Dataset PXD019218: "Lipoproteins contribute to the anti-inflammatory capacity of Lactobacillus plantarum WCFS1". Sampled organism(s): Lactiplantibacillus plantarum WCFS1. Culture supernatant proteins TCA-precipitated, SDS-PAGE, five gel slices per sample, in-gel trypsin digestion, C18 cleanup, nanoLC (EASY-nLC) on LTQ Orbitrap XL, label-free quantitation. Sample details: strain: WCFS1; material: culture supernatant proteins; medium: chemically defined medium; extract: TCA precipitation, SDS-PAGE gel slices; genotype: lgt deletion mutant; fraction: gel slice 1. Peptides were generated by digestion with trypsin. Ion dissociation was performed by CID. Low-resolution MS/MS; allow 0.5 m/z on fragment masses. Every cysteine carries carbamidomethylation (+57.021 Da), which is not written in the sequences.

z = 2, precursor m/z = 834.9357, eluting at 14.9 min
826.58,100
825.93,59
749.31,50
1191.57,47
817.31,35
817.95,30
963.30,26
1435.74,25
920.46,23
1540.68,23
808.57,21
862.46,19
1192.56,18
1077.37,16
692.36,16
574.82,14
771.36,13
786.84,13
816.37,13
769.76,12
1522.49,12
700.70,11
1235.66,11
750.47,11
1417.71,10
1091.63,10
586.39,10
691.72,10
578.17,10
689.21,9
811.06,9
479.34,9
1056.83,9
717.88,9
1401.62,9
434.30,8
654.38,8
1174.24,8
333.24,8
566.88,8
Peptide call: KSYVNNTLGNGSTVSK (99%)
Modified residues: none
Formula: C70H117N21O26
Calculated mass: 1667.8479 Da
Error: +5.4 ppm
Cleavages seen: 10 of 15
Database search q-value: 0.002
Protein match: Oligopeptide ABC transporter, substrate binding protein (oppA, F9UN51)
Protein positions: 324-339
Residues whose order the peaks leave open: S2-V4, N5-T7, S15-K16
Peak labels: y3 333.24, y4 434.30, b11^2 574.82, y6 578.17, b6-NH3 689.21, y7 692.36, y8 749.31, y8 M+1 750.47, y15^2 771.36, p-H2O^2 825.93, y9 862.46, b8 920.46, b10 1091.63, y12 1191.57, y12 M+1 1192.56, b12 1235.66, b14-H2O 1417.71, b14 1435.74, y15 1540.68